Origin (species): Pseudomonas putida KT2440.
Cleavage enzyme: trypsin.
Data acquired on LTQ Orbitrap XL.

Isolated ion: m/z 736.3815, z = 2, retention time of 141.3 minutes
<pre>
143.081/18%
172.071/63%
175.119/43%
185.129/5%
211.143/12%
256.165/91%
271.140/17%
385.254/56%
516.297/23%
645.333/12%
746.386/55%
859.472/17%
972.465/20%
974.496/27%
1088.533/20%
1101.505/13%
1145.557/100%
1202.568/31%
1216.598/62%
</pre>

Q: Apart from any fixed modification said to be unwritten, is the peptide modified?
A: No modification to report.

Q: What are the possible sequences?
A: AALAGNDLTEMPIR
Reliability: very strong, 99%
Runners-up: none

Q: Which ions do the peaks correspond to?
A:
ion	m/z
b2	143.081
internal GN	172.071
y1	175.119
internal AL	185.129
internal PI	211.143
b3	256.165
y3	385.254
y4	516.297
y5	645.333
y6	746.386
y7	859.472
y8	974.496
y9	1088.533
y10	1145.557
y11	1216.598

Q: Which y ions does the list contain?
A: y1, y3, y4, y5, y6, y7, y8, y9, y10 and y11.

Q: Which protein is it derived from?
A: 6-phosphogluconolactonase (pgl, Q9EV79), residues 216 to 229.

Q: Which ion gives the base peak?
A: mz=1145.557; ion=y10; description=the last 10 residues (GNDLTEMPIR), charge 1+